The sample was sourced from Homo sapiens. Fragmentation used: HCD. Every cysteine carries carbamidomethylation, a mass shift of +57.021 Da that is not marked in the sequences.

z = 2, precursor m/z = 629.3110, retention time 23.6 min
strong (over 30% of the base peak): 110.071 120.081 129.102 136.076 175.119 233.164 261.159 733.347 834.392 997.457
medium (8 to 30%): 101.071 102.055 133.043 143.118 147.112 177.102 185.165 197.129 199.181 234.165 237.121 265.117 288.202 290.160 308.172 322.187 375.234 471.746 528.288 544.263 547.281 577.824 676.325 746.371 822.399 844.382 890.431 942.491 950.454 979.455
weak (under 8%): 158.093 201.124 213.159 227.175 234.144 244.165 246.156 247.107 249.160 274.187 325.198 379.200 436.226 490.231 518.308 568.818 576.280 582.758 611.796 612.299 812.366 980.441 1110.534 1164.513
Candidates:
* FLYTGEGDTVR [near certain]
Mods: none; Monoisotopic mass: 1256.6037 Da; Mass error: +3.0 ppm; Intensity explained: 58%; Backbone bonds with an ion: 9 of 10; Taxon: Homo sapiens; Precursor neutral mass: 1256.607 Da; Order taken from the database: G7-D8
Fragment matches:
- y1, 175.119
- y2, 274.187
- y3, 375.234
- y5, 547.281
- y6, 676.325
- y7, 733.347
- y8, 834.392
- y9, 997.457
- y10, 1110.534
- b2, 261.159
- y1-NH3, 158.093
- y9-H2O, 979.455
- y9-H2O++, 490.231
- a2, 233.164
- int TV, 201.124
- int YT-CO, 237.121
- int YT-H2O, 247.107
- int YT, 265.117
- imm E, 102.055
- imm F, 120.081
- imm Y, 136.076
- a2 isotope, 234.165